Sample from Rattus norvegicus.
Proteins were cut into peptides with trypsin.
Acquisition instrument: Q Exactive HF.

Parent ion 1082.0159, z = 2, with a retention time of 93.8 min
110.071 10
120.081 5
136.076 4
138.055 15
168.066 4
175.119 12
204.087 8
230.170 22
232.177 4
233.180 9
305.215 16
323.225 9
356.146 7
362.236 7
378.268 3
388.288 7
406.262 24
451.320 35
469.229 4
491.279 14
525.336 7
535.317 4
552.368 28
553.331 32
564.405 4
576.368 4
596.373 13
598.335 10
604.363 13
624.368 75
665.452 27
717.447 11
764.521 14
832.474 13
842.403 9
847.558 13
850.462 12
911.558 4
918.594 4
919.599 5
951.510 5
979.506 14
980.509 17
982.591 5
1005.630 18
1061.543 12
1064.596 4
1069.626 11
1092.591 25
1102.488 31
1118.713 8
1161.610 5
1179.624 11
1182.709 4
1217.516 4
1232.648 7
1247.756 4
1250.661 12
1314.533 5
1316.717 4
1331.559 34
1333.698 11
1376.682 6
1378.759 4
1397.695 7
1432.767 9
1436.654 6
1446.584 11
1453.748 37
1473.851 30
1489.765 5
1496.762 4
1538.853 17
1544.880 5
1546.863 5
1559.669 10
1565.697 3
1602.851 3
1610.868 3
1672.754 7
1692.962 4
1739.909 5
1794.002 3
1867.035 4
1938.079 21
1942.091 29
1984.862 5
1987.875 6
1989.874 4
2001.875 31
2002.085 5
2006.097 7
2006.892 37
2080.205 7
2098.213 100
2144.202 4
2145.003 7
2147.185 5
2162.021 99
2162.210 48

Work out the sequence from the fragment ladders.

The precursor m/z of 1082.0159 at charge 2+ translates to a neutral mass of 2162.017 Da.

y ladder (C-terminus first), start = water + proton (19.018):
y1 175.119: +156.101 = R
y? 598.335: +423.216 = a gap, not read here
y? 842.403: +244.068 = a mass that would fit D + E
y? 1102.488: +260.085 = a mass that would fit E + M
y? 1217.516: +115.028 = D
y? 1331.559: +114.043 = N
y? 1446.584: +115.025 = D
y? 1559.669: +113.085 = L/I
y? 1672.754: +113.085 = L/I
From the end of the y ladder to the whole peptide (MH+): 490.27 = a mass that would fit W, or A + D, or E + G, after taking off the terminal +304.21

With a proton (1.007) as the starting point, the b ladder from the N-terminus reads:
b1 362.236: +361.229 = G with the terminal +304.21
b2 491.279: +129.043 = E
b3 604.363: +113.084 = L/I
b4 717.447: +113.084 = L/I
b5 832.474: +115.027 = D
b7 1061.543: +229.069 = a mass that would fit D + N
b? 1436.654: +375.111 = a gap, not read here
b? 1565.697: +129.043 = E

Given the precursor mass, the b ion at 1436.654 and the y ion at 842.403 break bonds that are 115.03 apart: D

From these steps alone: [TMTpro]-GELLDND{260.085}DE{423.216}R. I and L are not distinguished.

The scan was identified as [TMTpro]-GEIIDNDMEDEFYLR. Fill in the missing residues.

260.085: ME, 260.083 by calculation
423.216: FYL, 423.216 by calculation
Calculated mass 2162.016 Da; observed 2162.017 Da.

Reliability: very high, 99%
Ion assignments: 120.081 F immonium; 136.076 Y immonium; 175.119 y1; 305.215 intact tag; 362.236 b1; 491.279 b2; 576.368 a3; 598.335 y4; 604.363 b3; 717.447 b4; 832.474 b5; 842.403 y6; 1061.543 b7; 1102.488 y8; 1217.516 y9; 1314.533 y10-NH3; 1331.559 y10; 1436.654 b10; 1446.584 y11; 1559.669 y12; 1565.697 b11; 1672.754 y13
Probable co-eluting peptide: [TMTpro]-TFAPEEISAM[Oxidation]VLTK[TMTpro], 2+, precursor 1081.11. Ions: 451.320 y1; 552.368 y2; 553.331 b2; 624.368 b3; 665.452 y3; 764.521 y4; 850.462 b5; 911.558 y5; 979.506 b6; 982.591 y6; 1069.626 y7; 1092.591 b7; 1179.624 b8; 1182.709 y8; 1250.661 b9; 1397.695 b10; 1496.762 b11